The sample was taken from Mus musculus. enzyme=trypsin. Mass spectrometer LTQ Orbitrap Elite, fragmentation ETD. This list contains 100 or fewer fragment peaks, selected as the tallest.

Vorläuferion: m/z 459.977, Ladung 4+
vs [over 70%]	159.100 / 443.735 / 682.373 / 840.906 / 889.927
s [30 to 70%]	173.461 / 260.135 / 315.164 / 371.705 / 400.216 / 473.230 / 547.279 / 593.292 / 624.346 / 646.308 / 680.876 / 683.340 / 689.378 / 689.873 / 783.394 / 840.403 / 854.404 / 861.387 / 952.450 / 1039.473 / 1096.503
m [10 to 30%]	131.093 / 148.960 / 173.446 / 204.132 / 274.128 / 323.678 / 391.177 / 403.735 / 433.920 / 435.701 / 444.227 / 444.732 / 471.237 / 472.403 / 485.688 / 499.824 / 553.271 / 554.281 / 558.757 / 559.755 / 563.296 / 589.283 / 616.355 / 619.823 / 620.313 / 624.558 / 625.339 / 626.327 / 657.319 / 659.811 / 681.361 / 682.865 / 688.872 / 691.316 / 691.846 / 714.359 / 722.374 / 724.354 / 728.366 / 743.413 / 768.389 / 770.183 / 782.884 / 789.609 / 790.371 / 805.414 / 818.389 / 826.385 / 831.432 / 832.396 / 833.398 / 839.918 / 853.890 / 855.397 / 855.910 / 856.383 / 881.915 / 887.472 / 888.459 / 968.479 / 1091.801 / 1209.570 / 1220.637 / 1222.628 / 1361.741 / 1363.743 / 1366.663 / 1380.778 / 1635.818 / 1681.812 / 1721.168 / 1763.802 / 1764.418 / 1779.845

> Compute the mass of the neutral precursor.
1835.879 Da, i.e. (m/z − 1.00728) × 4.

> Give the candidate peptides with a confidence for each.
SVDPGSPASHSGLRAQDR
Match probability: 99%

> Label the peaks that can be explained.
z1 159.10, z8^2 443.74, c17^2 13C 840.91, c14^2 683.34, c10 952.45, z6^2 371.71, c17^2 840.40, c12 1096.50, z5^2 315.16, c5 473.23, z7^2 400.22, c11 1039.47, c8 728.37, z6+H 743.41, c16^2 782.88, c2 204.13, c7 657.32, c13 1209.57, z2 274.13

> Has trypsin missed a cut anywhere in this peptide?
1 found, after R14.

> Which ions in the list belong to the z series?
z1, z2, z5, z6, z7 and z8.

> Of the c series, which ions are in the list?
c2, c5, c7, c8, c10, c11, c12, c13, c14, c16 and c17.

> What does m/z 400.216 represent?
You are looking at z7^2 at m/z 400.216, which corresponds to the last 7 residues (GLRAQDR), charge 2+.